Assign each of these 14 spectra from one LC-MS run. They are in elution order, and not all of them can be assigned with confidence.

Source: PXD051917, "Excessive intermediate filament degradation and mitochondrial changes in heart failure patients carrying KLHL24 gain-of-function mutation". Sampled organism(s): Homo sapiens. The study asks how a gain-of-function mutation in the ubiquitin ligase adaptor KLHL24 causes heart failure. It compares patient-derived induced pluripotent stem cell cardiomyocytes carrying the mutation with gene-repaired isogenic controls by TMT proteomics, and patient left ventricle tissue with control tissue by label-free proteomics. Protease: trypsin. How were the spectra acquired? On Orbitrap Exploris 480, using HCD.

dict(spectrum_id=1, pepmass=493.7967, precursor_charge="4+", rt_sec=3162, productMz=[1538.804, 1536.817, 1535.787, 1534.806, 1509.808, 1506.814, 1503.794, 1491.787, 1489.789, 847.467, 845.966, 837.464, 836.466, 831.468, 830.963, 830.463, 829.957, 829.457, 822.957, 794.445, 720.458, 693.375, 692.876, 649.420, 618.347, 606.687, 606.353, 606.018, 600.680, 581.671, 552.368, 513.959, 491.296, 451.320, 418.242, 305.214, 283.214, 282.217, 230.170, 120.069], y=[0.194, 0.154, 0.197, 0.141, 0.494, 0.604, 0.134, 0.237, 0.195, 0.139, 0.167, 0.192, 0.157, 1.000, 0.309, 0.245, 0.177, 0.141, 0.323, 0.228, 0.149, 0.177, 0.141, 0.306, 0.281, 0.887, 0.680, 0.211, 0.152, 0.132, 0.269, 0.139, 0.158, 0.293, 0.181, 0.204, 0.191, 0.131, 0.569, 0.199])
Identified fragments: y1 +K[TMTpro] (451.320) | y2 +T (552.368) | y3 +P (649.420) | y4 +A (720.458) | y5(2+) +D (418.242) | b3(2+) +[TMTpro]-K[TMTpro]ED (491.296) | b5-NH3(2+) (618.347) | whole tag (305.214)
Interpretation: [TMTpro]-K[TMTpro]EDRDAPTK[TMTpro]
How sure: 0.99
Other possibilities: none close
Bonds covered: 6 of 8 | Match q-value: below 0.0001

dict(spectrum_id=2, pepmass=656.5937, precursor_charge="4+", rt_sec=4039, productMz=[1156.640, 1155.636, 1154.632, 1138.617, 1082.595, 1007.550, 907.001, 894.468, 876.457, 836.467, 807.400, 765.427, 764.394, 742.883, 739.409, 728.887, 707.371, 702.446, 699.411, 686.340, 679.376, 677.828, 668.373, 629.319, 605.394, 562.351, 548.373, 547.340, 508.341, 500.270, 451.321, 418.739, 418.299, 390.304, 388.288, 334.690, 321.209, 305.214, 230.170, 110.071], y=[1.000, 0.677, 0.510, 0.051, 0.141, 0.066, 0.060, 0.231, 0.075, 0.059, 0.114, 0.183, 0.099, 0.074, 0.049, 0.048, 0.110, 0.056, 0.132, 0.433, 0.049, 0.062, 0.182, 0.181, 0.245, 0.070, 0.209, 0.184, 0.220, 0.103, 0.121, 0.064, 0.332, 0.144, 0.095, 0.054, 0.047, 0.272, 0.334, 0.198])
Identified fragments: y1 +K[TMTpro] (451.321) | y2 +G (508.341) | y3 +C[Carbamidomethyl] (668.373) | y3(2+) (334.690) | y4 +A (739.409) | b3 +[TMTpro]-TGV (562.351) | b4 +H (699.411) | b5 +H (836.467) | b5(2+) (418.739) | b6(2+) +Y (500.270) | b9(2+) +SGN (629.319) | b10(2+) +N (686.340) | b11(2+) +I (742.883) | b12(2+) +E (807.400) | b10-NH3(2+) (677.828) | imm H (110.071) | whole tag (305.214)
Interpretation: [TMTpro]-TGVHHYSGNNIELGTAC[Carbamidomethyl]GK[TMTpro]
How sure: 0.99
Other possibilities: none close
Bonds covered: 12 of 18 | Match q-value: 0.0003

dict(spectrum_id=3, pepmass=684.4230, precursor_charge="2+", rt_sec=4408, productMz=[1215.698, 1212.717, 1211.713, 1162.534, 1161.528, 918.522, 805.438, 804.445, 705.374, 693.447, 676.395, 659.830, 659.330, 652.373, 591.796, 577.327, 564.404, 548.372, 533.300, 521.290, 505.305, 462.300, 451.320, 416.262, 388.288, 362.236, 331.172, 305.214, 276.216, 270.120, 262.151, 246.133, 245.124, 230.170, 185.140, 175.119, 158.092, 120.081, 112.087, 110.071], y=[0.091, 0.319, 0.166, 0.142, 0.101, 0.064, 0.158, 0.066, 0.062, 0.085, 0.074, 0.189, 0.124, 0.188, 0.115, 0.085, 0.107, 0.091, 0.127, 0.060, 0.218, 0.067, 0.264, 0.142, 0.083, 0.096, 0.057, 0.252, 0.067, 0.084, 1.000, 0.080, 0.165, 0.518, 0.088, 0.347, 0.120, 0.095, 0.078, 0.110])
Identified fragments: y1 +K[TMTpro] (451.320) | y2 +L (564.404) | b4 (705.374) | b5 +V (804.445) | whole tag (305.214)
Interpretation: [TMTpro]-EAAEVLK[TMTpro]
How sure: 0.50
Other possibilities: [TMTpro]-AELGELK[TMTpro] [0.40]

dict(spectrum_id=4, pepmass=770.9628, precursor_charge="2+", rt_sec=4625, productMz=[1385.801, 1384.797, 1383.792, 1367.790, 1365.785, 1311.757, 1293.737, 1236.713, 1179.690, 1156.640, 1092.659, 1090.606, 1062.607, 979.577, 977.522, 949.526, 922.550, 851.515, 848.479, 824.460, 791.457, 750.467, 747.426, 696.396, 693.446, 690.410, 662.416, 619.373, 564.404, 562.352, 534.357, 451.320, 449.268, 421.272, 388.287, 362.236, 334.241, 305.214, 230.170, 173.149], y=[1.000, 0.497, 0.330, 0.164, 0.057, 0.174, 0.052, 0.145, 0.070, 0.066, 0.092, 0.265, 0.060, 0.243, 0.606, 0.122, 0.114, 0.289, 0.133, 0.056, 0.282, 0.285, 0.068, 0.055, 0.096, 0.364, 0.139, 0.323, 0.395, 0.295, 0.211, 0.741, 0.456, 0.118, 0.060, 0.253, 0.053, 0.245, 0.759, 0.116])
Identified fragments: y1 +K[TMTpro] (451.320) | y2 +I (564.404) | y3 +E (693.446) | y4 +G (750.467) | y5 +T (851.515) | y6 +A (922.550) | y7 +G (979.577) | y8 +L (1092.659) | y9 +S (1179.690) | b1 +[TMTpro]-G (362.236) | b2 +S (449.268) | b3 +L (562.352) | b4 +G (619.373) | b5 +A (690.410) | b6 +T (791.457) | b7 +G (848.479) | b8 +E (977.522) | b9 +I (1090.606) | a1 (334.241) | a2 (421.272) | a3 (534.357) | a5 (662.416) | a8 (949.526) | a9 (1062.607) | whole tag (305.214)
Interpretation: [TMTpro]-GSLGATGEIK[TMTpro]
How sure: 0.99
Other possibilities: none close
Bonds covered: 9 of 9 | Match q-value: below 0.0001

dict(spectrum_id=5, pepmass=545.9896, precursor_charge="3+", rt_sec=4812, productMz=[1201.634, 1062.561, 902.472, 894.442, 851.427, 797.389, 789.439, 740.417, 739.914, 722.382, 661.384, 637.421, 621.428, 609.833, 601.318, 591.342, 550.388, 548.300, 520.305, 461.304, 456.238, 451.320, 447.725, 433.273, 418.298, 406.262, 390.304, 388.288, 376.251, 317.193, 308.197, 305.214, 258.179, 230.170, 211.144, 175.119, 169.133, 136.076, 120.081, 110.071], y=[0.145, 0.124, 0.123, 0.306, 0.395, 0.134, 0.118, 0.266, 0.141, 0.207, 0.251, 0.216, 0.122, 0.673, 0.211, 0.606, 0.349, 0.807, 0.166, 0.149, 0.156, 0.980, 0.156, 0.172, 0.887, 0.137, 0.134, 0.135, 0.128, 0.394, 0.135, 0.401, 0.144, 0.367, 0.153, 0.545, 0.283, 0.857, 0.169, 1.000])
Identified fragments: y1 +R (175.119) | y3 +AA (317.193) | y8(2+) (456.238) | y11(2+) +PPL (609.833) | b1 +[TMTpro]-L (418.298) | y7-NH3 (797.389) | y8-NH3 (894.442) | y8-NH3(2+) (447.725) | y11-NH3 (1201.634) | y11-NH3(2+) (601.318) | a1 (390.304) | int. PPL (308.197) | whole tag (305.214)
Interpretation: [TMTpro]-LPPLPPREDAAR
How sure: 0.90
Other possibilities: none close
Bonds covered: 4 of 11 | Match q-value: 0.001

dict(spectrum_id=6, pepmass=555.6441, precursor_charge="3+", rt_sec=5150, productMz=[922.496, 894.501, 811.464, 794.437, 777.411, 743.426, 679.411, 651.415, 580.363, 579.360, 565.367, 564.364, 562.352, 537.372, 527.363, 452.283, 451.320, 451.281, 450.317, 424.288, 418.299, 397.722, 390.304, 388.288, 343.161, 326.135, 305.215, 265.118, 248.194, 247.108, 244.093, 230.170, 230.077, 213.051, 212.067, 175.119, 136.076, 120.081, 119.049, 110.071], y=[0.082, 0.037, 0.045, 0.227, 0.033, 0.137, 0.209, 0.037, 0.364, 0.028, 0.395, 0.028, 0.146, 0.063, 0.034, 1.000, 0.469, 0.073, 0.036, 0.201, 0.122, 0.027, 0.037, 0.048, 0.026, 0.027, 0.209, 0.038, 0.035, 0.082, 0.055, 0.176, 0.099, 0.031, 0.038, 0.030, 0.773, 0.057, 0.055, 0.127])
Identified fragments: y1 +K[TMTpro] (451.320) | y2 +E (580.363) | y3 +Y (743.426) | b1 +[TMTpro]-F (452.283) | b2 +I (565.367) | b3 +N (679.411) | b4 +D (794.437) | b5 +Q (922.496) | y2-H2O (562.352) | b4-NH3 (777.411) | a1 (424.288) | a2 (537.372) | a3 (651.415) | a5 (894.501) | int. ND (230.077) | int. DQ (244.093) | int. IND (343.161) | imm F (120.081) | imm Y (136.076) | whole tag (305.215)
Interpretation: [TMTpro]-FINDQYEK[TMTpro]
How sure: 0.99
Other possibilities: none close
Bonds covered: 7 of 7 | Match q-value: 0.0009

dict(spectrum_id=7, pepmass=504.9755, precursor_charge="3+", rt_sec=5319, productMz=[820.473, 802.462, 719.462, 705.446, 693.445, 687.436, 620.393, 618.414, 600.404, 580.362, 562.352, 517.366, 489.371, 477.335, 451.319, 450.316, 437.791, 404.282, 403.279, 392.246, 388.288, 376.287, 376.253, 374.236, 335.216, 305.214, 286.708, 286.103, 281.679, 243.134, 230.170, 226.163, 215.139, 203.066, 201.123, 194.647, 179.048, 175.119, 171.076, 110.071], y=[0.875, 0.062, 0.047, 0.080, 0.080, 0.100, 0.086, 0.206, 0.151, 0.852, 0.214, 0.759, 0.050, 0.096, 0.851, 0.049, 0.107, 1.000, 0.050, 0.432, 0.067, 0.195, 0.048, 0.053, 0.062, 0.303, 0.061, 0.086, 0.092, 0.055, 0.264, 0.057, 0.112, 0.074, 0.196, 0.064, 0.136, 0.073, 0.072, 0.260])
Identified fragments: y1 +K[TMTpro] (451.319) | y1(2+) (226.163) | y2 +E (580.362) | y3 +I (693.445) | b1 +[TMTpro]-V (404.282) | b2 +L (517.366) | b3 +T (618.414) | b4 +S (705.446) | b5 +D (820.473) | y2-H2O (562.352) | y2-H2O(2+) (281.679) | b3-H2O (600.404) | b4-H2O (687.436) | b5-H2O (802.462) | a1 (376.287) | a2 (489.371) | int. SD (203.066) | int. LT (215.139) | int. IE (243.134) | whole tag (305.214)
Interpretation: [TMTpro]-VLTSDIEK[TMTpro]
How sure: 0.99
Other possibilities: none close
Bonds covered: 7 of 7 | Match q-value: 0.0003

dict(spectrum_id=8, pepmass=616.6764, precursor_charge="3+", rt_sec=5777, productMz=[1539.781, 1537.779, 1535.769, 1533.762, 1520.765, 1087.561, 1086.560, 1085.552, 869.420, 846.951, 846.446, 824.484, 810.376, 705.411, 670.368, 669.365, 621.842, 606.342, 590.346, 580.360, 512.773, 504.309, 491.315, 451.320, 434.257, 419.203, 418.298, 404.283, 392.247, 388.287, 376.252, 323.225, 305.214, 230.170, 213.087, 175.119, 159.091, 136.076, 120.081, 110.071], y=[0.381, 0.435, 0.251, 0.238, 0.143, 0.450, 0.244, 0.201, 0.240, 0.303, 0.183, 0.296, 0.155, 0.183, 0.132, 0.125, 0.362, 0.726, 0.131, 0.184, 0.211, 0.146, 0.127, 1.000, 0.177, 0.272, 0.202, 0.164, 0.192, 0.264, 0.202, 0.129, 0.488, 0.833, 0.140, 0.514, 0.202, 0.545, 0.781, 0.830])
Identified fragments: y1 +K[TMTpro] (451.320) | y2 +E (580.360) | y4 +PF (824.484) | y7(2+) +FRD (621.842) | b1 +[TMTpro]-S (392.247) | b2 +V (491.315) | b3 +D (606.342) | b6(2+) +FRD (512.773) | int. DFR (419.203) | imm F (120.081) | whole tag (305.214)
Interpretation: [TMTpro]-SVDFRDPFEK[TMTpro]
How sure: 0.99
Other possibilities: none close
Bonds covered: 6 of 9 | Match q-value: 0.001

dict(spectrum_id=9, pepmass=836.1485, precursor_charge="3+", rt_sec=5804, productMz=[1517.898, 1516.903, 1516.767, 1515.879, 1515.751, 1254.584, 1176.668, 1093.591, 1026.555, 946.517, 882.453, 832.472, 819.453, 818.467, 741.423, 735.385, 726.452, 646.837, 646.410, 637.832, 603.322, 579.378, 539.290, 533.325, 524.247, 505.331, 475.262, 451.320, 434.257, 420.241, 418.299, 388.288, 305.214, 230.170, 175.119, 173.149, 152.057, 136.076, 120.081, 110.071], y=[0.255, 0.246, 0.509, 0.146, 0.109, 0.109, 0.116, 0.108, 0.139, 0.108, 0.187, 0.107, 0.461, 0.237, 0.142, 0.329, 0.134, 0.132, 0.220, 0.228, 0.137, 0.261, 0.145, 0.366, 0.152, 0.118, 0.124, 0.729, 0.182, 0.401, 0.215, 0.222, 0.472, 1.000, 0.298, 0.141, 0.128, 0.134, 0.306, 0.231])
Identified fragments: y1 +K[TMTpro] (451.320) | b1 +[TMTpro]-E (434.257) | b2 +V (533.325) | b4 +SD (735.385) | b5 +F (882.453) | a2 (505.331) | imm F (120.081) | whole tag (305.214)
Interpretation: [TMTpro]-EVSDFIQDSGQIK[TMTpro]K[TMTpro]
How sure: 0.90
Other possibilities: none close
Bonds covered: 5 of 13 | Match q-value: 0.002

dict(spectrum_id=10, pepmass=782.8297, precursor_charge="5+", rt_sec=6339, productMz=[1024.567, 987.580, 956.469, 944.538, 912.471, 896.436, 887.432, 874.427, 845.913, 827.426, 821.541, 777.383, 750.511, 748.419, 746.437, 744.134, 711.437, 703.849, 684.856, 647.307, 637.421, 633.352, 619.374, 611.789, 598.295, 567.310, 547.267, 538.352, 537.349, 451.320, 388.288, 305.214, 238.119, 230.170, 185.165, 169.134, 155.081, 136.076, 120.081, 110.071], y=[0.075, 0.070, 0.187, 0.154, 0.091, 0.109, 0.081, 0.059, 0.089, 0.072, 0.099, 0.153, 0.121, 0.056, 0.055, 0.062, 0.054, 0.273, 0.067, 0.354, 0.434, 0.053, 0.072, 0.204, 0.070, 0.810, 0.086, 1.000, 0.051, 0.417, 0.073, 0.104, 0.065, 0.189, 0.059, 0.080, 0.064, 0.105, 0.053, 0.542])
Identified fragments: y1 +K[TMTpro] (451.320) | y2 +S (538.352) | y3 +V (637.421) | y4 +L (750.511) | y5 +A (821.541) | b2 +[TMTpro]-FD (567.310) | b4 +PY (827.426) | b5 +E (956.469) | b6(2+) +H (547.267) | b7(2+) +E (611.789) | b8(2+) +A (647.307) | b9(2+) +L (703.849) | b10(2+) +F (777.383) | b11(2+) +H (845.913) | b12(2+) +T (896.436) | b18(3+) (912.471) | b12-H2O(2+) (887.432) | int. PG (155.081) | int. EGK[TMTpro] (619.374) | int. EGK[TMTpro]E (748.419) | int. PVEGK[TMTpro]E (944.538) | imm H (110.071) | imm F (120.081) | imm Y (136.076) | whole tag (305.214)
Interpretation: [TMTpro]-FDPYEHEALFHTPVEGK[TMTpro]EPGTVALVSK[TMTpro]
How sure: 0.99
Other possibilities: none close
Bonds covered: 16 of 26 | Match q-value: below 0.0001

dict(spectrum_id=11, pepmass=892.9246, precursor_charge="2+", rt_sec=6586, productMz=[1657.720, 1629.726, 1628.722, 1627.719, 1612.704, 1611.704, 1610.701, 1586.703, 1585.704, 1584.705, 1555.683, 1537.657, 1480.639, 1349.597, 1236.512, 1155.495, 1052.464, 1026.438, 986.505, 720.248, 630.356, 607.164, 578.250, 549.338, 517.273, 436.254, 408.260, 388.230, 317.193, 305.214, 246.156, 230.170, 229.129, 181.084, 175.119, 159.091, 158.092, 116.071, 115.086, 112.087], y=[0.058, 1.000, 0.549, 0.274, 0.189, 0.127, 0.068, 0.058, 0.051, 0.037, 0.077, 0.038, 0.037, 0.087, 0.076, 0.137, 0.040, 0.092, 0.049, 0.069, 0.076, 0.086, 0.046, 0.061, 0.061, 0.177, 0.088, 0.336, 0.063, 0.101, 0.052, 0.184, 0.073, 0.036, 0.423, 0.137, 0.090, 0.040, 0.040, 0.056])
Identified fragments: y1 +R (175.119) | y3 +VN (388.230) | y4 +E (517.273) | y11 (1349.597) | b1 +[TMTpro]-M (436.254) | y1-NH3 (158.092) | a1 (408.260) | imm R-NH3 (112.087) | whole tag (305.214)
Interpretation: [TMTpro]-MGIEQNMC[Carbamidomethyl]EVNR
How sure: 0.75
Other possibilities: [TMTpro]-MIGEQNMC[Carbamidomethyl]EVNR [0.15]

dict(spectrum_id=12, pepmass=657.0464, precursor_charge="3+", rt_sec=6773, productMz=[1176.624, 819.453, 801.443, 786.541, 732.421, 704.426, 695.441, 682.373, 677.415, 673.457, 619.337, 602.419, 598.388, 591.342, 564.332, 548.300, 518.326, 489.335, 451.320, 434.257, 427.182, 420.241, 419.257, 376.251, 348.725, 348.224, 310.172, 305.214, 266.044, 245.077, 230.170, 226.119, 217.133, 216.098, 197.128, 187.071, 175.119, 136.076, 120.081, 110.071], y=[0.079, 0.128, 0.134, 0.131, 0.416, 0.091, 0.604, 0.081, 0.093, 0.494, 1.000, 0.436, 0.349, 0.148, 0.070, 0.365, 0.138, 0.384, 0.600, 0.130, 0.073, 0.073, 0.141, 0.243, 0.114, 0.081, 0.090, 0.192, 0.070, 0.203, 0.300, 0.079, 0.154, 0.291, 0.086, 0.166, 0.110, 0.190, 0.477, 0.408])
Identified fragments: y1 +K[TMTpro] (451.320) | y2 +F (598.388) | y3 +P (695.441) | y3(2+) (348.224) | b1 +[TMTpro]-E (434.257) | b2 +N (548.300) | b3 +A (619.337) | b4 +L (732.421) | b5 +S (819.453) | b5-H2O (801.443) | a3 (591.342) | a4 (704.426) | int. VP (197.128) | int. SQ (216.098) | imm F (120.081) | whole tag (305.214)
Interpretation: [TMTpro]-ENALSQLDVPFK[TMTpro]
How sure: 0.99
Other possibilities: none close
Bonds covered: 8 of 11 | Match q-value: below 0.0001

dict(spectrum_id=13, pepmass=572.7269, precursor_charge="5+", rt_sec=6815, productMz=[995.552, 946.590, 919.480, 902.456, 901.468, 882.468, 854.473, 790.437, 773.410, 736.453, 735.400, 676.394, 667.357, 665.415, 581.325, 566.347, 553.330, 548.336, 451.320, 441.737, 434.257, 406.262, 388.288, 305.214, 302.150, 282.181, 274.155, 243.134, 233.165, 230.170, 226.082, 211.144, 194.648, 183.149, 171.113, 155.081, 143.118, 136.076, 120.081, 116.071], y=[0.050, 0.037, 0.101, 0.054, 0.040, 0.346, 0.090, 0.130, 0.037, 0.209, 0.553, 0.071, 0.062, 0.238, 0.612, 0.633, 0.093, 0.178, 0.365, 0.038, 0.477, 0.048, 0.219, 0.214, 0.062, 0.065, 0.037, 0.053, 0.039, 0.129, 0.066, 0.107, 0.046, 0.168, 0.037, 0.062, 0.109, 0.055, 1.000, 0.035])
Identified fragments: y1 +K[TMTpro] (451.320) | y2 +D (566.347) | y3 +V (665.415) | y4 +A (736.453) | y6 +PL (946.590) | b1 +[TMTpro]-E (434.257) | b2 +F (581.325) | b4 +PG (735.400) | b5 +F (882.468) | b6 +L (995.552) | y2-H2O (548.336) | a1 (406.262) | a2 (553.330) | a5 (854.473) | int. AV-CO (143.118) | int. PG (155.081) | int. AV (171.113) | int. PL-CO (183.149) | int. PL (211.144) | int. LE (243.134) | int. PLA (282.181) | int. FPG (302.150) | int. QK[TMTpro]D (676.394) | int. NQK[TMTpro]D (790.437) | imm F (120.081) | whole tag (305.214)
Interpretation: [TMTpro]-EFPGFLENQK[TMTpro]DPLAVDK[TMTpro]
How sure: 0.99
Other possibilities: none close
Bonds covered: 10 of 16 | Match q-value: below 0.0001

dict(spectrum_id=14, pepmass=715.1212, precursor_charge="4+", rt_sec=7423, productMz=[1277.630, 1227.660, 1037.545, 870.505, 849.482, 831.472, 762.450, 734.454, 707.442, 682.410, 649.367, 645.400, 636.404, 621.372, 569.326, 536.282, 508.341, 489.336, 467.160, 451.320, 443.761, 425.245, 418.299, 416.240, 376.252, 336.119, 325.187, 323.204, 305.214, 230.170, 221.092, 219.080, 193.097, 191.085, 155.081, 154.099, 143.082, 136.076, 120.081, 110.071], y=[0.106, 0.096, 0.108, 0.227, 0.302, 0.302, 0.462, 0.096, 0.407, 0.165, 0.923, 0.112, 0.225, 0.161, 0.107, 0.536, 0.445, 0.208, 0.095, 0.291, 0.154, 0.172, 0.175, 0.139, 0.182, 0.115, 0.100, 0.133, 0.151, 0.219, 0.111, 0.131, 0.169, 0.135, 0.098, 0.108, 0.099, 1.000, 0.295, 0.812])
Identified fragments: y1 +K[TMTpro] (451.320) | y2 +G (508.341) | y3 +H (645.400) | y3(2+) (323.204) | b1 +[TMTpro]-L (418.299) | b2 +A (489.336) | b3 +F (636.404) | b4 +A (707.442) | b5 +Y (870.505) | b8 +LED (1227.660) | imm H (110.071) | imm F (120.081) | imm Y (136.076) | whole tag (305.214)
Interpretation: [TMTpro]-LAFAYLEDLHSEFDEQHGK[TMTpro]
How sure: 0.99
Other possibilities: none close
Bonds covered: 9 of 18 | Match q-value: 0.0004